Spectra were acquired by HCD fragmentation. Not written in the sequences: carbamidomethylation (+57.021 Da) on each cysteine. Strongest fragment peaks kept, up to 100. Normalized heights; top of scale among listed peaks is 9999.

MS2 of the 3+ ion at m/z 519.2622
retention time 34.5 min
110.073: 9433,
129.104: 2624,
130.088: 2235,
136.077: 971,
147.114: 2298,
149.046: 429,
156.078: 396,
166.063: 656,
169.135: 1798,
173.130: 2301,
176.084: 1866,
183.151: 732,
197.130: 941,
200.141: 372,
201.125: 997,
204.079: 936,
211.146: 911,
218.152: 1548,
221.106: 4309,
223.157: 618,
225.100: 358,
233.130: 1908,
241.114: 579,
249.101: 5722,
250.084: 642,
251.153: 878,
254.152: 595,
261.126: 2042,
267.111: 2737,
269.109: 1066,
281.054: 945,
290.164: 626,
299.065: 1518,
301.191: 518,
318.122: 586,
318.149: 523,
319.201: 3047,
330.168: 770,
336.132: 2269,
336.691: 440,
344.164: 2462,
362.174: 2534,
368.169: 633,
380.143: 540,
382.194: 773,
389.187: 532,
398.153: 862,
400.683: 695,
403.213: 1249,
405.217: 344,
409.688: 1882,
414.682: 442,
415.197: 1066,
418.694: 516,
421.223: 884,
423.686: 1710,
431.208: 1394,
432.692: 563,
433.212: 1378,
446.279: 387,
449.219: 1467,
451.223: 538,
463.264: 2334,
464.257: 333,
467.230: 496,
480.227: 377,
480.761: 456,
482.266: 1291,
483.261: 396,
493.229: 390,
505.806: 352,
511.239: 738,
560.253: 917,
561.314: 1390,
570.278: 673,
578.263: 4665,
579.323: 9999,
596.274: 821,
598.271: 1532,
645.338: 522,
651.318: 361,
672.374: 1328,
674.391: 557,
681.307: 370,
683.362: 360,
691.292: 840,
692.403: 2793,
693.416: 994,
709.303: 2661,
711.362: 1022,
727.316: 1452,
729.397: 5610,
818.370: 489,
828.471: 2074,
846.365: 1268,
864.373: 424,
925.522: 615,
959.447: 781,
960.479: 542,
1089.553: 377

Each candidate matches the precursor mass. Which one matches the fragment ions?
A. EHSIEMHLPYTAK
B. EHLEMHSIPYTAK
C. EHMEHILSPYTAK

(A)

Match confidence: confident, 99%
Identified fragments: 147.114 is y1, 218.152 is y2, 319.201 is y3, 482.266 is y4, 579.323 is y5, 290.164 is y5^2+, 692.403 is y6, 480.761 is y8^2+, 1089.553 is y9, 645.338 is y11^2+, 267.111 is b2, 467.230 is b4, 596.274 is b5, 727.316 is b6, 864.373 is b7, 432.692 is b7^2+, 129.104 is y1-H2O, 130.088 is y1-NH3, 200.141 is y2-H2O, 201.125 is y2-NH3, 301.191 is y3-H2O, 464.257 is y4-H2O, 561.314 is y5-H2O, 674.391 is y6-H2O, 249.101 is b2-H2O, 336.132 is b3-H2O, 449.219 is b4-H2O, 578.263 is b5-H2O, 709.303 is b6-H2O, 846.365 is b7-H2O, 423.686 is b7-H2O^2+, 959.447 is b8-H2O, 480.227 is b8-H2O^2+, 183.151 is int(LP-CO), 211.146 is int(LP), 223.157 is int(HL-CO), 225.100 is int(HS), 233.130 is int(PY-CO), 241.114 is int(MH-CO), 251.153 is int(HL), 261.126 is int(PY), 269.109 is int(MH), 330.168 is int(SIE), 344.164 is int(PYT-H2O), 362.174 is int(PYT), 380.143 is int(EMH-H2O), 382.194 is int(MHL), 398.153 is int(EMH), 433.212 is int(PYTA), 511.239 is int(IEMH), 110.073 is Imm-H, 136.077 is Imm-Y